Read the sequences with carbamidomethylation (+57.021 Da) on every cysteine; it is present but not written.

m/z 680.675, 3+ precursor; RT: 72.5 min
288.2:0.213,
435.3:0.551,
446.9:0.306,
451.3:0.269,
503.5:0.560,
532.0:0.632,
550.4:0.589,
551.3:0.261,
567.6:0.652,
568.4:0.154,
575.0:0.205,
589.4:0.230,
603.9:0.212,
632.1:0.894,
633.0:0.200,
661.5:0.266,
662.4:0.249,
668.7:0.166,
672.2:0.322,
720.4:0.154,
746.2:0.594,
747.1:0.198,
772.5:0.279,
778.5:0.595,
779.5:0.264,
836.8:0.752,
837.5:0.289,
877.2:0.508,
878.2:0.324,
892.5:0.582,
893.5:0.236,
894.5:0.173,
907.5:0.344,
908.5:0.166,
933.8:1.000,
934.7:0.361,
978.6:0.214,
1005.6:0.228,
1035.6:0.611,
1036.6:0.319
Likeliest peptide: HVDVPSADAIGAEVEDFLR, 0.99
Intensity explained: 71%
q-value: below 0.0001
Species: Cutibacterium granulosum
Annotation: 288.2 y2; 435.3 y3; 550.4 y4; 778.5 y6; 907.5 y7; 978.6 y8; 1035.6 y9; 575.0 y10^2; 451.3 b4; 892.5 b9; 446.9 b9^2; 1005.6 b10; 503.5 b10^2; 532.0 b11^2; 567.6 b12^2; 632.1 b13^2; 746.2 b15^2; 877.2 b17^2; 933.8 b18^2; 551.3 y4 13C; 779.5 y6 13C; 893.5 b9 13C; 908.5 y7 13C; 1036.6 y9 13C

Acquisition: The sample is from Cutibacterium granulosum DSM 20700. Enzymatic digestion was performed using trypsin. Measured on Orbitrap Fusion Lumos (CID). Fragment m/z values are accurate only to about 0.5.